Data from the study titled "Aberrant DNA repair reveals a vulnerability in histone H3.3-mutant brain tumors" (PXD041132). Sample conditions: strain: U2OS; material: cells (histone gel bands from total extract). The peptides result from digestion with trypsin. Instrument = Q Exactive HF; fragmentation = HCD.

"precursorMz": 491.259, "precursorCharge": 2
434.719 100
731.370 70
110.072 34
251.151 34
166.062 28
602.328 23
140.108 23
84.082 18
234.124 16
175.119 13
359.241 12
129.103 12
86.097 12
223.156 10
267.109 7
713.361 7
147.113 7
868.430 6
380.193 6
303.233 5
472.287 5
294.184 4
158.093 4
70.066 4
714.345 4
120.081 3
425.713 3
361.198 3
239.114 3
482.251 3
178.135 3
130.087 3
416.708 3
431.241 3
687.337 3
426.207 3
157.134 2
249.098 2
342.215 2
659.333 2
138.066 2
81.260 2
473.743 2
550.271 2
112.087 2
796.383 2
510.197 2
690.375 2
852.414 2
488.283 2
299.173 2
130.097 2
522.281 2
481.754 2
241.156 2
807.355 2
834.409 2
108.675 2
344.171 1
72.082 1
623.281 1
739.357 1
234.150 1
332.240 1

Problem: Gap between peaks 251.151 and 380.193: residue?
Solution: The gap comes to 129.042. The residue that fits is glutamate (E), residue mass 129.043.

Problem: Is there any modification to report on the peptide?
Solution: Yes. Mods: propionylation on K6.

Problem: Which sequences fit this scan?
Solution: IHENEK[Propionyl]R (prob. 90%)

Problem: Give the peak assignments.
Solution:
434.72  y6²⁺
731.37  y5
110.07  imm H
251.15  b2
602.33  y4
175.12  y1
359.24  y2
86.10  imm L/I
223.16  a2
267.11  int HE
713.36  y5-H2O
868.43  y6
380.19  b3
158.09  y1-NH3
714.35  y5-NH3
425.71  y6-H2O²⁺
239.11  int HE-CO
482.25  parent-H2O²⁺
426.21  y6-NH3²⁺
249.10  int HE-H2O
342.22  y2-NH3
112.09  imm R-NH3
510.20  int HENE
488.28  y3
623.28  b5

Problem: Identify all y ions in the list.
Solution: y1, y2, y3, y4, y5 and y6.

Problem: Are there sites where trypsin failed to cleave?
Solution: Missed sites: 0.

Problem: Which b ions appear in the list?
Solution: b2, b3 and b5.